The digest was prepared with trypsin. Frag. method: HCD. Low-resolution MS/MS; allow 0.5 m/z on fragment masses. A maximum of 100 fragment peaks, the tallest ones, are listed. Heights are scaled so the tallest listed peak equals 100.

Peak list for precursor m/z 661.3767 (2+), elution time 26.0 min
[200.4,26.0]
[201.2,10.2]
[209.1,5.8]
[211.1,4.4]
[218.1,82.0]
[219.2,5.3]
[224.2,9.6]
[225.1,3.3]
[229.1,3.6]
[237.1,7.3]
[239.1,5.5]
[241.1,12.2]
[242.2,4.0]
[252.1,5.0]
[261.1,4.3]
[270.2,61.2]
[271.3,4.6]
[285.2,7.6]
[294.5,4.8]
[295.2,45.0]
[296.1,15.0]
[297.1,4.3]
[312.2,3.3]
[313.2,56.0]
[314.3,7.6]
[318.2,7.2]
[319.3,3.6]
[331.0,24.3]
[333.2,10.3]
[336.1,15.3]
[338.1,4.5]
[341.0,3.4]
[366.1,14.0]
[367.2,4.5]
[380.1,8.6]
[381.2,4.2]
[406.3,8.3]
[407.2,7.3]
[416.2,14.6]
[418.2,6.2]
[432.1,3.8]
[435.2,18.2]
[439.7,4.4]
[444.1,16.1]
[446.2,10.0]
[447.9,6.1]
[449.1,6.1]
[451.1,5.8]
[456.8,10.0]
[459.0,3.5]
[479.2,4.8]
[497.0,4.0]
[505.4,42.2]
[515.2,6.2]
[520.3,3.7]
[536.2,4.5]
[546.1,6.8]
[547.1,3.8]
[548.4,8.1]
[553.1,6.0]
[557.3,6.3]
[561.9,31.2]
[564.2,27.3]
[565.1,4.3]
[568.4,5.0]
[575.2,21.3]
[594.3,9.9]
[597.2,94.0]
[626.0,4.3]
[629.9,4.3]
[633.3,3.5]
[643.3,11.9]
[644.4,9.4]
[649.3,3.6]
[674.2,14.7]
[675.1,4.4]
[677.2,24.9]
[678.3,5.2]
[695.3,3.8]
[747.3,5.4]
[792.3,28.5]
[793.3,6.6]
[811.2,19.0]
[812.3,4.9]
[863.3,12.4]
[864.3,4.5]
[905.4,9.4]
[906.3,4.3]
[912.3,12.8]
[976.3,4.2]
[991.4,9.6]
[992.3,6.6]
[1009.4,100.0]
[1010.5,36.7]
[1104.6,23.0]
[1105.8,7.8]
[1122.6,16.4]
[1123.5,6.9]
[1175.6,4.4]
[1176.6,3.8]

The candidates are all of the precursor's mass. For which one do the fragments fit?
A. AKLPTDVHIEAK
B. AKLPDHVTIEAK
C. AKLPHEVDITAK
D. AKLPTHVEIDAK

Candidate D.

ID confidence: 99%
Assigned peaks:
- 218.1: y2
- 285.2: a3
- 295.2: b3-H2O
- 313.2: b3
- 333.2: y3
- 406.3: y7²⁺
- 446.2: y4
- 456.8: y8²⁺
- 505.4: y9²⁺
- 557.3: y5-H2O
- 561.9: y10²⁺
- 575.2: y5
- 674.2: y6
- 675.1: y6 13C
- 747.3: b7
- 811.2: y7
- 812.3: y7 13C
- 912.3: y8
- 991.4: y9-H2O
- 992.3: y9-H2O 13C
- 1009.4: y9
- 1010.5: y9 13C
- 1104.6: b10
- 1105.8: b10 13C
- 1122.6: y10
- 1123.5: y10 13C
- 1175.6: b11
- 1176.6: b11 13C